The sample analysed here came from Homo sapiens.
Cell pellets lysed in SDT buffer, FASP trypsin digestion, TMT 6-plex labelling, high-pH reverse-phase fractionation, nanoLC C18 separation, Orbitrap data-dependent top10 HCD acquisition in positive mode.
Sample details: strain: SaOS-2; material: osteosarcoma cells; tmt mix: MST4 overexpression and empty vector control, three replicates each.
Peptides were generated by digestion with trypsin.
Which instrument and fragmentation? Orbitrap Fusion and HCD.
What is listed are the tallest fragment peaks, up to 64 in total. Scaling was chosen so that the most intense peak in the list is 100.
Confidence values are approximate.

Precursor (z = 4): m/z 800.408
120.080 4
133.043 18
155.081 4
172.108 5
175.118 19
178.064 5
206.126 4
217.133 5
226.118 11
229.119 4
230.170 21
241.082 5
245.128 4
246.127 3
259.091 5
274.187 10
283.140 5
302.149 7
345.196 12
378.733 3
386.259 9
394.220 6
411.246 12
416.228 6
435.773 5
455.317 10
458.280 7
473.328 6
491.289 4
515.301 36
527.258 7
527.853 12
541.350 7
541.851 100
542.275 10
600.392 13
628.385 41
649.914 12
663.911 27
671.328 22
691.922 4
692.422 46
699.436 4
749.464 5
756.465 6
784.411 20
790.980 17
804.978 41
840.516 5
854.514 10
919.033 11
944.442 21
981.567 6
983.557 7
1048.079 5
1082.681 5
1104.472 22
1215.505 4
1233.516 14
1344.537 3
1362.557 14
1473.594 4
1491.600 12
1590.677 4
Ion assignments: 175.118: y1 +R, 274.187: y2 +V, 411.246: y3 +H, 206.126: y3 2+, 671.328: y5 +EM, 784.411: y6 +L, 944.442: y7 +C(+57.02), 1104.472: y8 +C(+57.02), 1233.516: y9 +E, 1362.557: y10 +E, 1491.600: y11 +E, 1590.677: y12 +V, 345.196: b1 +(+229.16)-D, 458.280: b2 +L, 515.301: b3 +G, 628.385: b4 +I, 541.851: b6 2+ +PK(+229.16), 663.911: b8 2+ +PF, 692.422: b9 2+ +G, 804.978: b11 2+ +PQ, 854.514: b12 2+ +V, 919.033: b13 2+ +E, 983.557: b14 2+ +E, 1048.079: b15 2+ +E, 394.220: y3-NH3, 1215.505: y9-H2O, 1344.537: y10-H2O, 1473.594: y11-H2O, 600.392: a4, 155.081: GP internal, 217.133: PF-CO internal, 226.118: PQ internal, 229.119: VE internal, 241.082: EE-H2O internal, 245.128: PF internal, 259.091: EE internal, 283.140: GPQ internal, 302.149: PFG internal, 455.317: PK(+229.16) internal, 527.258: PFGPQ internal, 699.436: PK(+229.16)PF internal, 120.080: immonium F, 133.043: immonium C(cam), 230.170: whole tag
Proposed peptide: (+229.16)-DLGIPK(+229.16)PFGPQVEEEC(+57.02)C(+57.02)LEMHVR (confidence 99%)
Mods: a TMT 6/10/11-plex tag on the N-terminus, a TMT 6/10/11-plex tag on K6, carbamidomethylation on C16 and carbamidomethylation on C17 | Share of listed intensity explained: 83% | Cleavages seen: 18 of 22 | Protein: Protein-arginine deiminase type-2 (PADI2, Q9Y2J8) | Position in protein: 597-619 | Taxon: Homo sapiens | Neutral mass: 3197.603 Da